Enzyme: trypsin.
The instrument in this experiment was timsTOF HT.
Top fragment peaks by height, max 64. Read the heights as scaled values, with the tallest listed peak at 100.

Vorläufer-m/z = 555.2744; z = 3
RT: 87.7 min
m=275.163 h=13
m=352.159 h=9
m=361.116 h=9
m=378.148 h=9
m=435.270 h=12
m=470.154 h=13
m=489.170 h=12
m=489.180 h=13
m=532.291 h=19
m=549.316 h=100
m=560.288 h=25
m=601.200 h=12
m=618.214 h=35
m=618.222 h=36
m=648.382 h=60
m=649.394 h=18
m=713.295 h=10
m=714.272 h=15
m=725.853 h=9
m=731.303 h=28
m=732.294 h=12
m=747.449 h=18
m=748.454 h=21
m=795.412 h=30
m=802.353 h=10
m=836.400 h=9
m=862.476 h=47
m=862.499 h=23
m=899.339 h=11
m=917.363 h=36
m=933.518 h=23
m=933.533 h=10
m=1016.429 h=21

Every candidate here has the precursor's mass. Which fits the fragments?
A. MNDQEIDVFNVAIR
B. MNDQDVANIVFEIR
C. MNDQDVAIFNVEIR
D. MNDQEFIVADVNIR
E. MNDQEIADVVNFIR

E - MNDQEIADVVNFIR. Match counts for b and y ions: 5 for A, 2 for B, 2 for C, 3 for D and 14 for E.

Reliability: very high, 99%
Peak annotations:
275.163: y_4^2+
361.116: b_3
435.270: y_3
489.180: b_4
532.291: y_4-NH3
549.316: y_4
601.200: b_5-NH3
618.222: b_5
648.382: y_5
713.295: b_6-H2O
714.272: b_6-NH3
731.303: b_6
747.449: y_6
802.353: b_7
862.476: y_7
899.339: b_8-H2O
917.363: b_8
933.518: y_8
1016.429: b_9